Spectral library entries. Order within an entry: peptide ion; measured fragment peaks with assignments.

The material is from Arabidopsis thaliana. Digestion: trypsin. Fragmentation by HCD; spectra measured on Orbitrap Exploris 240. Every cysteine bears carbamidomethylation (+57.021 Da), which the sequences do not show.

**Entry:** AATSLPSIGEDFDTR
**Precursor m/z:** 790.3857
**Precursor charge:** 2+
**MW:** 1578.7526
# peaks
Masse 115.0868 Int. 38 <a2>
Masse 120.0810 Int. 158 <immonium F>
Masse 126.2838 Int. 48
Masse 129.1025 Int. 101
Masse 136.0762 Int. 104
Masse 143.0818 Int. 73 <b2>
Masse 147.1134 Int. 42
Masse 171.0769 Int. 36
Masse 173.1290 Int. 49 <internal-SL-CO>
Masse 175.1193 Int. 74 <y1>
Masse 183.1492 Int. 39 <internal-LP-CO>
Masse 185.0927 Int. 61 <internal-PS>
Masse 185.1653 Int. 72
Masse 186.1241 Int. 96
Masse 201.1248 Int. 31 <internal-SL>
Masse 211.1447 Int. 61 <internal-LP>
Masse 213.0877 Int. 34
Masse 213.1605 Int. 53
Masse 214.1195 Int. 51
Masse 226.1187 Int. 51 <b3-H2O>
Masse 226.5959 Int. 31
Masse 237.1242 Int. 134
Masse 244.1303 Int. 56 <b3>
Masse 254.1501 Int. 49
Masse 276.1674 Int. 258 <y2>
Masse 282.1821 Int. 92
Masse 284.1625 Int. 60
Masse 295.1412 Int. 176
Masse 300.1927 Int. 71
Masse 312.1945 Int. 35
Masse 313.1514 Int. 166 <b4-H2O>
Masse 325.1880 Int. 60
Masse 331.1642 Int. 35 <b4>
Masse 355.1974 Int. 46 <internal-PSIG>
Masse 381.2133 Int. 35
Masse 398.2411 Int. 75
Masse 408.2261 Int. 58
Masse 416.2528 Int. 79
Masse 426.2357 Int. 102 <b5-H2O>
Masse 472.2488 Int. 49
Masse 538.2635 Int. 49 <y4>
Masse 568.7665 Int. 109 <y10^2>
Masse 583.8427 Int. 48
Masse 585.3723 Int. 38
Masse 604.8032 Int. 37
Masse 634.3576 Int. 37
Masse 657.8153 Int. 35
Masse 664.3724 Int. 50
Masse 755.4230 Int. 40
Masse 839.3544 Int. 172 <y7>
Masse 883.5200 Int. 49
Masse 952.4415 Int. 50 <y8>
Masse 1039.4691 Int. 82 <y9>
Masse 1111.5334 Int. 37
Masse 1118.5122 Int. 36 <y10-H2O>
Masse 1136.5250 Int. 1000 <y10>
Masse 1166.6810 Int. 145
Masse 1217.5737 Int. 29
Masse 1236.6282 Int. 31
Masse 1249.6086 Int. 37 <y11>
Masse 1314.6183 Int. 60
Masse 1336.6237 Int. 29
Masse 1365.6753 Int. 38
Masse 1366.6959 Int. 34
P(correct): 99%

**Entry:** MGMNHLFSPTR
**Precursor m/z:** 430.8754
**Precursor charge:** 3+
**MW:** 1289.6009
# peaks
Masse 110.0716 Int. 318 <immonium H>
Masse 113.0713 Int. 115
Masse 120.0811 Int. 1000 <immonium F>
Masse 127.0510 Int. 208
Masse 129.1027 Int. 452
Masse 130.0655 Int. 117
Masse 130.0865 Int. 190
Masse 136.0760 Int. 285
Masse 143.1184 Int. 122
Masse 145.0608 Int. 89
Masse 147.1133 Int. 342
Masse 157.1342 Int. 274
Masse 158.0932 Int. 88 <y1-NH3>
Masse 159.0926 Int. 90
Masse 161.0751 Int. 82 <a2>
Masse 171.1129 Int. 77
Masse 173.0924 Int. 117
Masse 173.1292 Int. 129
Masse 175.1196 Int. 430 <y1>
Masse 185.1294 Int. 123
Masse 191.1184 Int. 181
Masse 197.1290 Int. 128
Masse 201.1237 Int. 341
Masse 203.1219 Int. 78
Masse 208.9535 Int. 81
Masse 215.1400 Int. 201
Masse 219.1138 Int. 78
Masse 219.1496 Int. 167
Masse 223.1090 Int. 120
Masse 226.5803 Int. 91
Masse 229.1172 Int. 187
Masse 288.2044 Int. 85
Masse 302.1858 Int. 95
Masse 309.1755 Int. 182
Masse 342.0204 Int. 111
Masse 343.0166 Int. 133
Masse 360.0318 Int. 78
Masse 361.0282 Int. 125
Masse 370.2804 Int. 122
Masse 373.2200 Int. 98 <y3>
Masse 412.3014 Int. 536
Masse 435.2730 Int. 106
Masse 436.2748 Int. 195
Masse 437.2836 Int. 133
Masse 460.2509 Int. 152 <y4>
Masse 478.2766 Int. 92
Masse 483.2695 Int. 210
Masse 486.2548 Int. 88 <y8^2>
Masse 520.2888 Int. 101
Masse 580.2882 Int. 165 <y10^2>
Masse 600.3409 Int. 87
Masse 603.3569 Int. 84
Masse 607.3219 Int. 349 <y5>
Masse 614.3702 Int. 187
Masse 617.3422 Int. 84
Masse 632.3663 Int. 246
Masse 643.3922 Int. 86
Masse 644.3720 Int. 185
Masse 674.3915 Int. 101
Masse 675.4090 Int. 218
Masse 687.3764 Int. 213
Masse 715.4045 Int. 123
Masse 720.4054 Int. 198 <y6>
Masse 761.4120 Int. 196
P(correct): 99%

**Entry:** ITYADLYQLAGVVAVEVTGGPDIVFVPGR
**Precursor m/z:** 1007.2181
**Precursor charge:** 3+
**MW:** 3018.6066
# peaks
Masse 111.8383 Int. 77
Masse 120.0812 Int. 399 <immonium F>
Masse 136.0762 Int. 185 <immonium Y>
Masse 159.0921 Int. 90
Masse 167.8103 Int. 66
Masse 171.1129 Int. 93
Masse 175.1196 Int. 162 <y1>
Masse 183.1510 Int. 74
Masse 187.1456 Int. 74 <a2>
Masse 211.1449 Int. 118
Masse 215.1400 Int. 120 <b2>
Masse 226.5901 Int. 714
Masse 232.8172 Int. 63
Masse 246.1537 Int. 72
Masse 262.0849 Int. 72
Masse 268.1656 Int. 80
Masse 305.1817 Int. 83
Masse 309.1817 Int. 142
Masse 311.1697 Int. 73
Masse 325.1883 Int. 199
Masse 329.1942 Int. 1000 <y3>
Masse 399.2228 Int. 67 <internal-VAVE>
Masse 403.2100 Int. 76
Masse 422.2414 Int. 141
Masse 428.2599 Int. 162 <y4>
Masse 507.3278 Int. 213
Masse 535.3254 Int. 511
Masse 575.3335 Int. 151 <y5>
Masse 592.3402 Int. 252
Masse 649.8436 Int. 173
Masse 654.8456 Int. 109
Masse 674.4014 Int. 91 <y6>
Masse 682.3394 Int. 208
Masse 693.3899 Int. 127
Masse 704.3765 Int. 130
Masse 706.3738 Int. 111
Masse 721.3884 Int. 558
Masse 739.3763 Int. 128
Masse 764.4313 Int. 89
Masse 778.4091 Int. 142
Masse 796.3732 Int. 80
Masse 818.3692 Int. 80
Masse 819.9201 Int. 139
Masse 848.9323 Int. 93
Masse 891.4979 Int. 151
Masse 892.4877 Int. 88
Masse 893.4435 Int. 176
Masse 901.4845 Int. 81
Masse 968.4915 Int. 96 <b8>
Masse 969.4680 Int. 92
Masse 988.5150 Int. 116
Masse 999.5486 Int. 149 <y9>
Masse 1056.5791 Int. 139 <y10>
Masse 1081.5596 Int. 157 <b9>
Masse 1113.6012 Int. 302 <y11>
Masse 1128.6182 Int. 83
Masse 1152.6061 Int. 113 <b10>
Masse 1167.6509 Int. 93
Masse 1214.6428 Int. 210 <y12>
Masse 1308.6753 Int. 112 <b12>
Masse 1313.6934 Int. 98
Masse 1314.7196 Int. 104
Masse 2460.9065 Int. 77
P(correct): 98%

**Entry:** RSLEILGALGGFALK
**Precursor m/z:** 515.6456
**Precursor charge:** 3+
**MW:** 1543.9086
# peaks
Masse 110.0716 Int. 88
Masse 120.0812 Int. 1000 <immonium F>
Masse 129.1027 Int. 295 <y1-H2O>
Masse 130.0657 Int. 119
Masse 130.0869 Int. 110 <y1-NH3>
Masse 136.0761 Int. 185
Masse 141.1030 Int. 58
Masse 143.1186 Int. 140 <internal-LG-CO>
Masse 147.1134 Int. 251 <y1>
Masse 157.1342 Int. 122 <internal-AL-CO>
Masse 159.0930 Int. 73
Masse 169.1338 Int. 143
Masse 171.1133 Int. 178 <internal-LG>
Masse 173.1295 Int. 150 <internal-SL-CO>
Masse 175.1198 Int. 168
Masse 183.1147 Int. 63 <internal-SL-H2O>
Masse 183.1502 Int. 99
Masse 185.1297 Int. 85 <internal-AL>
Masse 185.1648 Int. 70
Masse 187.0720 Int. 69
Masse 197.1299 Int. 108
Masse 199.1817 Int. 93
Masse 201.0883 Int. 54
Masse 201.1234 Int. 181 <internal-SL>
Masse 205.0983 Int. 80 <internal-GF>
Masse 226.5777 Int. 219
Masse 226.6080 Int. 76
Masse 228.1354 Int. 129 <internal-LGG>
Masse 242.1505 Int. 67 <internal-LGA>
Masse 260.1983 Int. 131 <y2>
Masse 262.1197 Int. 106 <internal-GGF>
Masse 294.1828 Int. 52
Masse 305.1593 Int. 50
Masse 331.2366 Int. 62 <y3>
Masse 333.1582 Int. 108 <internal-GGFA>
Masse 353.2201 Int. 89 <y7^2>
Masse 356.7210 Int. 75 <b6^2>
Masse 385.2353 Int. 57 <b7^2>
Masse 405.1768 Int. 50
Masse 418.2481 Int. 91
Masse 430.2417 Int. 66
Masse 486.2670 Int. 490 <b4>
Masse 535.3225 Int. 123 <y5>
Masse 571.3563 Int. 140 <a5>
Masse 589.3557 Int. 58
Masse 592.3466 Int. 631 <y6>
Masse 599.3523 Int. 576 <b5>
Masse 602.3668 Int. 80
Masse 614.3663 Int. 54
Masse 646.3582 Int. 55
Masse 684.4512 Int. 80
Masse 688.4305 Int. 59
Masse 705.4329 Int. 229 <y7>
Masse 712.4383 Int. 113 <b6>
Masse 715.4529 Int. 52
Masse 769.4592 Int. 397 <b7>
Masse 776.4701 Int. 70 <y8>
Masse 812.5011 Int. 93 <a8>
Masse 819.4412 Int. 72
Masse 833.5165 Int. 357
Masse 834.4985 Int. 109
Masse 840.4955 Int. 375 <b8>
Masse 931.4948 Int. 50
Masse 932.4933 Int. 80
P(correct): 99%